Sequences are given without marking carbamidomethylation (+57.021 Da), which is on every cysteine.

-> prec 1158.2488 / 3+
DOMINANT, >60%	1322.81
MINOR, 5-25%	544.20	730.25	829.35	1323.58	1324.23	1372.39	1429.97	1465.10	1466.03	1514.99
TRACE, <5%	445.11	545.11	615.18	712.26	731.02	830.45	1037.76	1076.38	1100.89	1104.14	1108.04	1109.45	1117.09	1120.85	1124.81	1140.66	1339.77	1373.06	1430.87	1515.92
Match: (ac)-STDVVADVPAPEVAAAADPVVETTAEPAAGDAKPAK - 0.60
Neutral mass: 3471.725 Da
Fragment annotation:
- y28++, 1322.81
- y29++, 1372.39
- y30++, 1429.97
- y31++, 1465.10
- y32++, 1514.99
- b4+, 445.11
- b5+, 544.20
- b6+, 615.18
- b7+, 730.25
- b8+, 829.35
- b5+ isotope, 545.11
- b8+ isotope, 830.45

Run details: Proteolytic enzyme: trypsin. Fragmentation: CID. Fragment m/z values are accurate only to about 0.5.